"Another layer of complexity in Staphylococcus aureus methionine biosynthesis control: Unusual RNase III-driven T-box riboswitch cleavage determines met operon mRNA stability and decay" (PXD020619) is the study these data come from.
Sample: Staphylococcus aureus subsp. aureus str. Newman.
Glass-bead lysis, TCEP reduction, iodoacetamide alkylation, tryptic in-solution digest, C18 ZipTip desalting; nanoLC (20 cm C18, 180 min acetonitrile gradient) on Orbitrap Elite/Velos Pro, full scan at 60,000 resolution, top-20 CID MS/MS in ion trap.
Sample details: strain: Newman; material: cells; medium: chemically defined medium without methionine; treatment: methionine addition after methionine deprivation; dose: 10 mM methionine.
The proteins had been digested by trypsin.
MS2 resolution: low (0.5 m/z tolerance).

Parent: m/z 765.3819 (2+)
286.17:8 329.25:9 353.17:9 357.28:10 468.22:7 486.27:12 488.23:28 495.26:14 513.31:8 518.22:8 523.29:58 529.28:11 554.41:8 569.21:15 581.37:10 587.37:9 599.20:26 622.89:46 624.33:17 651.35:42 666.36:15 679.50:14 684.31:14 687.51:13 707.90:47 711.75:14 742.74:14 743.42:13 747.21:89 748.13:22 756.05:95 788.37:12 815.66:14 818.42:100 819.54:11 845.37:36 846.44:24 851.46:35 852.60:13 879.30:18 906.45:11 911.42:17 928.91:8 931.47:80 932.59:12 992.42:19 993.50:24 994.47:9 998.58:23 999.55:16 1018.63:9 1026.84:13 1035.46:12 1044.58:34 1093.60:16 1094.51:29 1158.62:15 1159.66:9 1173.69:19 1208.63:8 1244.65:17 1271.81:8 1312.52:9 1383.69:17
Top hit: DGIAEILGHENYAK 99%
Mods: none
Elemental formula: C67H104N18O23
Calculated mass: 1528.7522 Da
Precursor neutral mass: 1528.749 Da
Explained peaks:
286.17 b3
329.25 a4
357.28 b4
468.22 b5-H2O
486.27 b5
495.26 y4
581.37 b6-H2O
587.37 y10 2+
599.20 b6
622.89 y11 2+
624.33 y5
679.50 y12 2+
707.90 y13 2+
743.42 y6-H2O
756.05 prec-H2O 2+
818.42 y7
819.54 y7 M+1
906.45 b9
931.47 y8
932.59 y8 M+1
1035.46 b10
1044.58 y9
1173.69 y10
1244.65 y11
1312.52 b12
1383.69 b13